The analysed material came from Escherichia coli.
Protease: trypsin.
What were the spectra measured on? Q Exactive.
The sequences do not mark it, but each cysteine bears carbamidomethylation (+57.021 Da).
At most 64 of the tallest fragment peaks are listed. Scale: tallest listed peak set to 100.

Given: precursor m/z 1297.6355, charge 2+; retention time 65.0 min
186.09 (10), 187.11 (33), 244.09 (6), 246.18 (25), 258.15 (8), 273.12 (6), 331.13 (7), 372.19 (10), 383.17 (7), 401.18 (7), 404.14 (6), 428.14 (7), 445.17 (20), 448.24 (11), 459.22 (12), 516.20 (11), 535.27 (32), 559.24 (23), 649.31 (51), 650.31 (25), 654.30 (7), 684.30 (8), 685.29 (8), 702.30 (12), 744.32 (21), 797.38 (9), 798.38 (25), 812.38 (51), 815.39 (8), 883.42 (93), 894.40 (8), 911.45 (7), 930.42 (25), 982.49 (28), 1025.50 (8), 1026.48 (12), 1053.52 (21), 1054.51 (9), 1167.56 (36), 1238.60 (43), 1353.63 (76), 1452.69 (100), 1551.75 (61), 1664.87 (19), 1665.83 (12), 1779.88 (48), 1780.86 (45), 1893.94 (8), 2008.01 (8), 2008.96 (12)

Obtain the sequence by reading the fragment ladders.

A precursor at m/z 1297.6355 with charge 2+ means a neutral mass of 2593.256 Da.

y fragments, read from the C-terminus, starting with one water and one proton (19.018):
y2 246.18: +227.16 = a mass that would fit K + V
y4 448.24: +202.06 = a mass that would fit A + M, or D + S
y5 535.27: +87.03 = S
y6 649.31: +114.04 = N
y7 812.38: +163.07 = Y
y8 883.42: +71.04 = A
y9 982.49: +99.07 = V
y10 1053.52: +71.03 = A
y11 1167.56: +114.04 = N
y12 1238.60: +71.04 = A
y13 1353.63: +115.03 = D
y14 1452.69: +99.06 = V
y15 1551.75: +99.06 = V
y17 1779.88: +228.13 = a mass that would fit D + L/I, or E + V
y19 2008.01: +228.13 = a mass that would fit D + L/I, or E + V
Gap between the last y ion and the whole peptide (MH+): 586.25 = an unread stretch

Series: b; read from: N-terminus; start: a proton (1.007):
b2 187.11: +186.10 = a mass that would fit S + V
b3 258.15: +71.04 = A
b4 372.19: +114.04 = N
b5 459.22: +87.03 = S
b7 702.30: +243.08 = a mass that would fit D + Q, or E + N
b8 815.39: +113.09 = L/I
b9 930.42: +115.03 = D

Given the precursor mass, the b ion at 459.22 and the y ion at 2008.01 break bonds that are 128.04 apart: Q
Given the precursor mass, the b ion at 702.30 and the y ion at 2008.01 break bonds that are 115.04 apart: D
Given the precursor mass, the b ion at 930.42 and the y ion at 1551.75 break bonds that are 113.10 apart: L/I

Combined: <gap 186.10>ANSQDLDLVVDANAVAYNS<gap 202.06><gap 227.16>. These steps give only the mass of each gap. L is written for L/I.

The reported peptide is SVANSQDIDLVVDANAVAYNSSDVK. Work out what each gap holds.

The gap of 186.10 is SV, calculated 186.100.
The gap of 202.06 is SD, calculated 202.059.
The gap of 227.16 is VK, calculated 227.163.
Total: 2593.251 Da calculated, 2593.256 Da from the precursor.

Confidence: near certain
Fragment matches: 246.18: y2; 448.24: y4; 535.27: y5; 649.31: y6; 812.38: y7; 883.42: y8; 982.49: y9; 1053.52: y10; 1167.56: y11; 1238.60: y12; 1353.63: y13; 1452.69: y14; 1551.75: y15; 1664.87: y16; 1779.88: y17; 2008.01: y19; 187.11: b2; 258.15: b3; 372.19: b4; 459.22: b5; 702.30: b7; 815.39: b8; 930.42: b9; 684.30: b7-H2O; 685.29: b7-NH3; 797.38: b8-H2O; 1026.48: b10-NH3; 186.09: internal-AN; 244.09: internal-QD; 273.12: internal-ANS; 331.13: internal-SQD; 401.18: internal-ANSQ; 404.14: internal-NSSD; 445.17: internal-NSQD